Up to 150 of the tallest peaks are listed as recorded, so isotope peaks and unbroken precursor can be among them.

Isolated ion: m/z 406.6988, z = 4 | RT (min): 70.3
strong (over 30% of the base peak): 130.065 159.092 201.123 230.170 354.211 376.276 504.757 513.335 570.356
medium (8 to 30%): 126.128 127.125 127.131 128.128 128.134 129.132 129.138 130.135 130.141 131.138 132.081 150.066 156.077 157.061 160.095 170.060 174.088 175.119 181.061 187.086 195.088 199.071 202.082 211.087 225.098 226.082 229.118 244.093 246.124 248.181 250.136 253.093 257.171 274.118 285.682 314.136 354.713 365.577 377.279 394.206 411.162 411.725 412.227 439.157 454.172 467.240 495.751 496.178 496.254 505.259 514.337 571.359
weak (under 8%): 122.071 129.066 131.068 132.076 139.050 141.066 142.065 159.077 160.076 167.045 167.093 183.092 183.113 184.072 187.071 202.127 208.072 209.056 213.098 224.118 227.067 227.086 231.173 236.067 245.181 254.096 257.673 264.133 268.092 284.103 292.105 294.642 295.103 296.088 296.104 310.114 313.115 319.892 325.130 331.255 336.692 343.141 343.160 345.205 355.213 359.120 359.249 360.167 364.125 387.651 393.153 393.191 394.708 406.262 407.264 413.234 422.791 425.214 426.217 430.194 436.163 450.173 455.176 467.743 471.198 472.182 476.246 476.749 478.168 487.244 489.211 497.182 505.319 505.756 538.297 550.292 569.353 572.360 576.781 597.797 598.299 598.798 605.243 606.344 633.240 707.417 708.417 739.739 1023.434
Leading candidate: VENSWGEDHGHK(+229.16), confident
Modified residues: a TMT 6/10/11-plex tag on K12
Calculated monoisotopic mass: 1622.7640 Da
Precursor error: +1.3 ppm
Cleavages seen: 10 of 11
Observed mass: 1622.766 Da
Peak annotations:
ion	m/z
tag reporter	126.13
tag reporter	127.13
tag reporter	127.13
tag reporter	128.13
tag reporter	128.13
tag reporter	129.13
tag reporter	129.14
tag reporter	130.14
tag reporter	130.14
tag reporter	131.14
internal GE-CO	159.08
imm(W)	159.09
imm(W) 13C	160.10
internal HG-CO	167.09
internal NS-CO	174.09
internal NS-H2O	184.07
internal GE	187.07
internal HG	195.09
a(2)	201.12
internal NS	202.08
a(2) 13C	202.13
internal DH-CO	225.10
internal EN-H2O	226.08
internal EN-H2O 13C	227.09
b(2)	229.12
intact tag	230.17
intact tag 13C	231.17
internal EN	244.09
internal SW-CO	246.12
internal DH	253.09
internal DH 13C	254.10
y(2)²⁺	257.17
y(2)²⁺ 13C	257.67
internal SW	274.12
y(3)²⁺	285.68
internal DHG	310.11
b(3)	343.16
y(4)²⁺	354.21
y(4)²⁺ 13C	354.71
y(4)²⁺ 13C2	355.21
y(1)-NH3	359.25
y(1)	376.28
y(1) 13C	377.28
y(5)²⁺	411.73
y(5)²⁺ 13C	412.23
b(4)	430.19
internal GEDH	439.16
y(6)-H2O²⁺	467.24
y(6)-H2O²⁺ 13C	467.74
y(6)²⁺	476.25
y(6)²⁺ 13C	476.75
y(7)-H2O²⁺	495.75
y(7)-H2O²⁺ 13C	496.25
y(7)²⁺	504.76
y(7)²⁺ 13C	505.26
y(7)²⁺ 13C2	505.76
y(2)	513.34
y(2) 13C	514.34
y(3)	570.36
y(3) 13C	571.36
y(3) 13C2	572.36
y(8)²⁺	597.80
y(8)²⁺ 13C	598.30
y(8)²⁺ 13C2	598.80
y(4)	707.42

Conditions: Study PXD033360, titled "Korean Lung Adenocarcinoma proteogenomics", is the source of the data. Species: Homo sapiens. The sample: material: lung tissue; clinical group: never-smoker lung adenocarcinoma without EGFR or ALK alteration; extract: tryptic peptides, high-pH reversed-phase fraction, global proteome; fraction: 1. Digestion enzyme: trypsin. MS/MS on Q Exactive, fragmentation by HCD.